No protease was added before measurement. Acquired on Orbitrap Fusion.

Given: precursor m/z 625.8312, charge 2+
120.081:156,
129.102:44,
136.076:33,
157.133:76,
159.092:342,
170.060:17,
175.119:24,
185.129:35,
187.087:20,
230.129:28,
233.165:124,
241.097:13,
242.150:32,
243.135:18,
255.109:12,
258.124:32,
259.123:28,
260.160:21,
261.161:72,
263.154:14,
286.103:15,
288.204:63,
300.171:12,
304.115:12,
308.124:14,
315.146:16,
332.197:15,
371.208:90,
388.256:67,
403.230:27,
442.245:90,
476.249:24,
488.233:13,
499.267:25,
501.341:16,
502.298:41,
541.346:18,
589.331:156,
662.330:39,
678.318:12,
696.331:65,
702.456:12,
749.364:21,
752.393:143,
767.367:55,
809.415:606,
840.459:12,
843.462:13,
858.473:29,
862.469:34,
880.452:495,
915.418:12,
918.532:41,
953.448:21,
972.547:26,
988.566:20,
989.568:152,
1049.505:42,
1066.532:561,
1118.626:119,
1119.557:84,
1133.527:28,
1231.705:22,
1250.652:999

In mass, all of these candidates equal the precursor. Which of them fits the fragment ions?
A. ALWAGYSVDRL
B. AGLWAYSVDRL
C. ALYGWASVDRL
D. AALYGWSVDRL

Option: A; peptide: ALWAGYSVDRL.

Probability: 99%
Assignments:
1250.65  precursor
809.42  y7
1066.53  y9
880.45  y8
159.09  Imm-W
589.33  y5
752.39  y6
371.21  b3
442.25  b4
1119.56  b10
157.13  a2
288.20  y2
1049.51  y9-NH3
502.30  y4
662.33  b6
185.13  b2
136.08  Imm-Y
258.12  internal WA
230.13  internal WA-CO
403.23  y3
499.27  b5
749.36  b7
315.15  internal WAG
308.12  internal GYS
300.17  internal LW
Looks chimeric with: FLASESLIKQI, charge 2, m/z 624.86; its peaks: y2 260.16, b2 261.16, b3 332.20, y3 388.26, y4 501.34, y9 988.57, b9 989.57